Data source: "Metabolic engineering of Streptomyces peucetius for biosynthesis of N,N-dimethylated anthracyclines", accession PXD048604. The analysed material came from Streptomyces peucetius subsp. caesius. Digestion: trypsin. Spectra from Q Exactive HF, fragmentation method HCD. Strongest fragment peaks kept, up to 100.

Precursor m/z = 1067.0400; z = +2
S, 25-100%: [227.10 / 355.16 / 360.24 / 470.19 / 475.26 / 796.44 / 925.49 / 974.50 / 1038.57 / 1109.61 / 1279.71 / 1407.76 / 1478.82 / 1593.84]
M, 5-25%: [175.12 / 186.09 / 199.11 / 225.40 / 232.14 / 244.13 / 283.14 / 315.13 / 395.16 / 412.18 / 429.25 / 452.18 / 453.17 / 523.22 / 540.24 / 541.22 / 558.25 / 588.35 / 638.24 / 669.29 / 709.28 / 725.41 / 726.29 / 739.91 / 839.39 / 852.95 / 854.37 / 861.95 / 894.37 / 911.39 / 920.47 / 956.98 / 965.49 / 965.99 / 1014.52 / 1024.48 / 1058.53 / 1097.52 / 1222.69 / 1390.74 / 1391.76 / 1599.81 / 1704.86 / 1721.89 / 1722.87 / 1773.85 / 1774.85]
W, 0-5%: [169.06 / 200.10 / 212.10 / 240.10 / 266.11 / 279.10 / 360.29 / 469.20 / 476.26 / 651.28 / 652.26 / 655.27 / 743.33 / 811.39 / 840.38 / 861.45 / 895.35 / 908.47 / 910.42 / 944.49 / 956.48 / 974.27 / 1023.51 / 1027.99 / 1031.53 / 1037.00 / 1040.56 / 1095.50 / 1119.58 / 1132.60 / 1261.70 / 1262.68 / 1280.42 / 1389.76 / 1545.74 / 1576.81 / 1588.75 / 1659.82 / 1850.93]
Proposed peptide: ANPEQDAQGIAIEAHLDKGR
How sure: near certain
Other contenders: nothing close
Formula: C89H145N29O32; Theoretical neutral mass: 2132.0610 Da; Mass error: +2.1 ppm; Intensity explained: 85%; Bond coverage: 19 of 19; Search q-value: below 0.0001; Protein's organism: Streptomyces peucetius; Measured neutral mass: 2132.065 Da
What each peak is: 175.12 y(1) | 232.14 y(2) | 360.24 y(3) | 475.26 y(4) | 588.35 y(5) | 725.41 y(6) | 796.44 y(7) | 925.49 y(8) | 1038.57 y(9) | 1109.61 y(10) | 1222.69 y(11) | 1279.71 y(12) | 1407.76 y(13) | 1478.82 y(14) | 739.91 y(14)++ | 1593.84 y(15) | 1721.89 y(16) | 861.45 y(16)++ | 1850.93 y(17) | 974.50 y(18)++ | 1031.53 y(19)++ | 186.09 b(2) | 283.14 b(3) | 412.18 b(4) | 540.24 b(5) | 655.27 b(6) | 854.37 b(8) | 911.39 b(9) | 1024.48 b(10) | 1095.50 b(11) | 1545.74 b(15) | 1773.85 b(17) | 1261.70 y(12)-H2O | 1262.68 y(12)-NH3 | 1389.76 y(13)-H2O | 1390.74 y(13)-NH3 | 1576.81 y(15)-NH3 | 1704.86 y(16)-NH3 | 852.95 y(16)-NH3++ | 965.49 y(18)-H2O++ | 965.99 y(18)-NH3++ | 169.06 b(2)-NH3 | 266.11 b(3)-NH3 | 395.16 b(4)-NH3 | 523.22 b(5)-NH3 | 638.24 b(6)-NH3 | 709.28 b(7)-NH3 | 894.37 b(9)-NH3 | 1058.53 prec-NH3++ | 199.11 internal PE-CO | 200.10 internal AQ | 212.10 internal NP | 227.10 internal PE | 244.13 internal DK | 315.13 internal QDA | 355.16 internal PEQ | 469.20 internal NPEQ | 470.19 internal PEQD | 541.22 internal PEQDA | 669.29 internal PEQDAQ | 861.95 y(16)++ isotope | 1774.85 b(17) isotope